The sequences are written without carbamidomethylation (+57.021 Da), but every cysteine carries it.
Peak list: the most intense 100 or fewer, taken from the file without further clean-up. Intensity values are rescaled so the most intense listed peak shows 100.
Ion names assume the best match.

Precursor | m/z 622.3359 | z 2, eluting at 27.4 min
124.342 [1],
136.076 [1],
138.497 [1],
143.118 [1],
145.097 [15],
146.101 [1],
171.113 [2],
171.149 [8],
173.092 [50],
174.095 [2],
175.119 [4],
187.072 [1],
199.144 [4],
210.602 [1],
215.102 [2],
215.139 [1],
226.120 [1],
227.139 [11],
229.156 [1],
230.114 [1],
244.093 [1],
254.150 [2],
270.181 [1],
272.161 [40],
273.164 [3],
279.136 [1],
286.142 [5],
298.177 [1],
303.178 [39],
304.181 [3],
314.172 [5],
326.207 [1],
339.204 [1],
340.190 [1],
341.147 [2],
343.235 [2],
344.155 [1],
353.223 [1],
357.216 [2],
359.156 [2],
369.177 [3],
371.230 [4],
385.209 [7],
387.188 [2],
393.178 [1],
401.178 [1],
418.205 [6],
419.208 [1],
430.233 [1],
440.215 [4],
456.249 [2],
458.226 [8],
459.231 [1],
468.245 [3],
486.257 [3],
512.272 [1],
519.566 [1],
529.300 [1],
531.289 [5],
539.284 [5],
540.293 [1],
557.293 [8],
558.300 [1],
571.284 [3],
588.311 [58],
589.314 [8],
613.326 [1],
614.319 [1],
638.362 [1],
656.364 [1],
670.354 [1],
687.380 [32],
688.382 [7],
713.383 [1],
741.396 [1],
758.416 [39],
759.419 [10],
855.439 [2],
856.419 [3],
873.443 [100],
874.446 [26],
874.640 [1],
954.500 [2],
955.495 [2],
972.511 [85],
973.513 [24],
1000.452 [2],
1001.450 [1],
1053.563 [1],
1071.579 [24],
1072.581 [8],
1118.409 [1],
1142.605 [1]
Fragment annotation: y1 +R 175.119; y2 +Q 303.178; y3 +D 418.205; y4 +I 531.289; y5 +G 588.311; y6 +V 687.380; y7 +A 758.416; y8 +D 873.443; y9 +V 972.511; y10 +V 1071.579; b2 +TA 173.092; b3 +V 272.161; b4 +V 371.230; b5 +D 486.257; b6 +A 557.293; b7 +V 656.364; b8 +G 713.383; y3-NH3 401.178; y5-NH3 571.284; y6-NH3 670.354; y7-NH3 741.396; y8-H2O 855.439; y8-NH3 856.419; y9-H2O 954.500; y10-H2O 1053.563; b3-H2O 254.150; b4-H2O 353.223; b5-H2O 468.245; b6-H2O 539.284; a2 145.097; a4 343.235; a6 529.300; precursor-H2O^2 613.326; int AV-CO 143.118; int AV 171.113; int VV-CO 171.149; int DA 187.072; int VV 199.144; int VD 215.102; int DQ 244.093; int AVV 270.181; int VDA 286.142; int VVD 314.172; int AVVD 385.209; a2 M+1 146.101; b2 M+1 174.095; b3 M+1 273.164; y2 M+1 304.181; y3 M+1 419.208; b6-H2O M+1 540.293; b6 M+1 558.300; y5 M+1 589.314; y6 M+1 688.382; y7 M+1 759.419; y8 M+1 874.446; y9 M+1 973.513; y10 M+1 1072.581
Rank 1: TAVVDAVGIDQR
Chance of being right: 0.99
Theoretical neutral mass: 1242.6568 Da
Explained intensity: 92%
Bond coverage: 10 of 11
From protein: Bifunctional protein PyrR (pyrR, A0A0D8FSU6)
Location: 84-95
Species: Ferrimicrobium acidiphilum
Stretches of unproven order: T1-A2

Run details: Derived from Ferrimicrobium acidiphilum DSM 19497. Conditions of this sample: strain: DSM 19497; material: cells. Enzymatic digestion was performed using trypsin. Precursors were fragmented using HCD; instrument: Orbitrap Fusion.